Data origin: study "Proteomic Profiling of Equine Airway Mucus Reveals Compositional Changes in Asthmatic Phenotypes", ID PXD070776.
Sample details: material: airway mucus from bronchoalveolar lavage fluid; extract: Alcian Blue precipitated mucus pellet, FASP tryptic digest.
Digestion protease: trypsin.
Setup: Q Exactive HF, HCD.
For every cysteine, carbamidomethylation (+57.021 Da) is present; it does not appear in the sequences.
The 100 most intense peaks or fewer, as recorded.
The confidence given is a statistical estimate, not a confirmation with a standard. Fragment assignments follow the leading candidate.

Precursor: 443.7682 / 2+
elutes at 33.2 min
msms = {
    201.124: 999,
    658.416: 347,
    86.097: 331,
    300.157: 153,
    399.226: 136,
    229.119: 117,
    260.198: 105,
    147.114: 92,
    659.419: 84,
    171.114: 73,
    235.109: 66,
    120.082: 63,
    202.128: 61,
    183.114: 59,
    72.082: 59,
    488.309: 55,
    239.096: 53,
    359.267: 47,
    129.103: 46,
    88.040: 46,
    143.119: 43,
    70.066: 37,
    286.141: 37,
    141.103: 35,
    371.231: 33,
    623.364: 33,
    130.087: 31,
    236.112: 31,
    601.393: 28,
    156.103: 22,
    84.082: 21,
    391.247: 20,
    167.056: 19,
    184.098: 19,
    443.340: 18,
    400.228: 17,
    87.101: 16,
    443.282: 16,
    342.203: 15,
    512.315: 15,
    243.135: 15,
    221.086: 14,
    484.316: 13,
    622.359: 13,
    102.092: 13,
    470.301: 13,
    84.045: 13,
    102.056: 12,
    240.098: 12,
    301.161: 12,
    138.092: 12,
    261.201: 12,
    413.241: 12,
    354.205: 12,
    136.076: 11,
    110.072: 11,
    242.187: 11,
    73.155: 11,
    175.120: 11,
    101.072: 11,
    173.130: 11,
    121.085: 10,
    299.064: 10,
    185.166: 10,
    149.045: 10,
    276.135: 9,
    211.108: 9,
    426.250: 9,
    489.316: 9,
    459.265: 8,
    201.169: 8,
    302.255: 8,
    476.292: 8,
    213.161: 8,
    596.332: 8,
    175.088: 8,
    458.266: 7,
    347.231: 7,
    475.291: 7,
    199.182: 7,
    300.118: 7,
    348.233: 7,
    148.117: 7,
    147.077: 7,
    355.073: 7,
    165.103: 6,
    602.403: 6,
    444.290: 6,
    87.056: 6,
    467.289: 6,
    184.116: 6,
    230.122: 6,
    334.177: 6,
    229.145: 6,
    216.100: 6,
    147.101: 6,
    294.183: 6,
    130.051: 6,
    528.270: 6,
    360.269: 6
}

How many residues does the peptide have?
8 amino acid residues.

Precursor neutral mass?
The calculation (m/z − 1.00728) × 2 returns 885.522 Da.

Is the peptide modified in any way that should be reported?
The answer is no.

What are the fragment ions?
y1 = 147.114; y2 = 260.198; y3 = 359.267; y4 = 488.309; y5 = 601.393; y6 = 658.416; b2 = 229.119; b3 = 286.141; b4 = 399.226; b5 = 528.270; y1-H2O = 129.103; y1-NH3 = 130.087; y2-H2O = 242.187; y4-H2O = 470.301; b2-H2O = 211.108; a1 = 88.040; a2 = 201.124; a4 = 371.231; int LG-CO = 143.119; int LG = 171.114; int VI-CO = 185.166; int VI = 213.161; int IE = 243.135; int GIE = 300.157; int IEV = 342.203; int LGIE = 413.241; imm. V = 72.082; imm. E-H2O = 84.045; imm. K-NH3 = 84.082; imm. L/I = 86.097; imm. E = 102.056; imm. L/I iso1 = 87.101; y1 iso1 = 148.117; a2 iso1 = 202.128; b2 iso1 = 230.122; y2 iso1 = 261.201; int GIE iso1 = 301.161; y3 iso1 = 360.269; b4 iso1 = 400.228; y4 iso1 = 489.316; y6 iso1 = 659.419

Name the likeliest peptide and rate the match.
DLGIEVIK (0.99)

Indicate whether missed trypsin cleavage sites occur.
Zero missed sites.

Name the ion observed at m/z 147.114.
m/z 147.114 is due to y1, that is, the last residue (K), charge 1+.

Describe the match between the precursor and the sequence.
The theoretical value, m/z 443.7658, yields a relative error of +5.3 ppm.

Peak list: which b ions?
b2, b3, b4 and b5.